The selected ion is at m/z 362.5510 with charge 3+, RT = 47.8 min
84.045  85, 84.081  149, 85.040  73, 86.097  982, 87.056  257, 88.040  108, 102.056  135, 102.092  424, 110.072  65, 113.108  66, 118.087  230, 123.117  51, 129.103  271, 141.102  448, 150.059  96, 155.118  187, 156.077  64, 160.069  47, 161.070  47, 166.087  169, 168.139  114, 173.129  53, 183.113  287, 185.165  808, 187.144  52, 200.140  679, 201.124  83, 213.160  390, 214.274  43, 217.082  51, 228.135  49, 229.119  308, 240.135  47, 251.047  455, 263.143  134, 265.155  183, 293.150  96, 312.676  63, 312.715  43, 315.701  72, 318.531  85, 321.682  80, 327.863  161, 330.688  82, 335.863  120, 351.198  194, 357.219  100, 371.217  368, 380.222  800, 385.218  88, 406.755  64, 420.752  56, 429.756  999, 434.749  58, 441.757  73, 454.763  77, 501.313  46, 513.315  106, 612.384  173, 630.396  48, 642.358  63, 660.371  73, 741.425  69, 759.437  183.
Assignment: NIVERVKEV - very high, 99%
Modified residues: none | Precursor mass error: +6.5 ppm | Species: Homo sapiens | Order not fixed by the main ion series: N1-I2, R5-E8
Annotated peaks: 118.087 y1, 630.396 y5, 315.701 y5^2, 759.437 y6, 380.222 y6^2, 429.756 y7^2, 228.135 b2, 229.119 y2-H2O, 612.384 y5-H2O, 741.425 y6-H2O, 371.217 y6-H2O^2, 420.752 y7-H2O^2, 87.056 a1, 200.140 a2, 185.165 IV-CO internal, 213.160 IV internal, 385.218 VER internal, 513.315 ERVK internal, 84.045 immonium E-H2O, 84.081 immonium K-NH3, 86.097 immonium L/I, 102.056 immonium E

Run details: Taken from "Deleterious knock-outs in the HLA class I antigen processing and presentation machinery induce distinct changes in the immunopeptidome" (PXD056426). The sample originates from Homo sapiens. The study examines how knocking out single genes of the HLA class I antigen processing and presentation machinery (B2M, TAP1, TAP2, TAPBP, IRF2, PDIA3, ERAP1, GANAB, SPPL3, CANX, CALR) in isogenic HAP1 cells changes the presented immunopeptidome compared with wild type cells. Three biological replicates per clone were immunoprecipitated for HLA-I peptides and measured by DDA and DIA, alongside shotgun proteomics. Sample conditions: strain: HAP1; material: cultured cells; extract: HLA class I immunopeptides (W6/32 immunoprecipitation). Digestion protocol: none (no protease). Instrument: Q Exactive HF; fragmentation: HCD.